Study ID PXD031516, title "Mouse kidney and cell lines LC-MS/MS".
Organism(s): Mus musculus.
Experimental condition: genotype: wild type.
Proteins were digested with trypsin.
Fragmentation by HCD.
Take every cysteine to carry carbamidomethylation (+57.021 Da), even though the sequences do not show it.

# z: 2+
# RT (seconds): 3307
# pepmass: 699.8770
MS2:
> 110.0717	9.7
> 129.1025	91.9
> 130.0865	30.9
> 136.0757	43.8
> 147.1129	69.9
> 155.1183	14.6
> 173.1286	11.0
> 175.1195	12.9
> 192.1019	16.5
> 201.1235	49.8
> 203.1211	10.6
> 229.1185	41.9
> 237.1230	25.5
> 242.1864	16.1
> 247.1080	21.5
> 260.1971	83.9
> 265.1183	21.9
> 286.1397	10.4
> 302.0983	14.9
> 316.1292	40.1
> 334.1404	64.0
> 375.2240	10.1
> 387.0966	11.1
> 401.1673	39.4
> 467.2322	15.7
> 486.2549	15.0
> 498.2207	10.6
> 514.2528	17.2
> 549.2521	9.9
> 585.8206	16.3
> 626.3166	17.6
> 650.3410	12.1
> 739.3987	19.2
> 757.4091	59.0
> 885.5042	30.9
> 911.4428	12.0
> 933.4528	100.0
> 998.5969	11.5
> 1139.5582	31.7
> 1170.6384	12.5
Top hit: VEGDLKGPDIDIK
Confidence: 70%
Also possible: VEGDIKGPEVDIK, probability 10%; VEGDLKGPEVDIK, probability 10%
Measured neutral mass: 1397.739 Da
Ion assignments, assuming the first:
m/z 147.1129: y1
m/z 260.1971: y2
m/z 375.2240: y3
m/z 757.4091: y7
m/z 885.5042: y8
m/z 998.5969: y9
m/z 1170.6384: y11
m/z 585.8206: y11++
m/z 650.3410: y12++
m/z 229.1185: b2
m/z 286.1397: b3
m/z 401.1673: b4
m/z 514.2528: b5
m/z 911.4428: b9
m/z 1139.5582: b11
m/z 129.1025: y1-H2O
m/z 130.0865: y1-NH3
m/z 242.1864: y2-H2O
m/z 739.3987: y7-H2O
m/z 201.1235: a2
m/z 486.2549: a5
m/z 302.0983: internal-EGD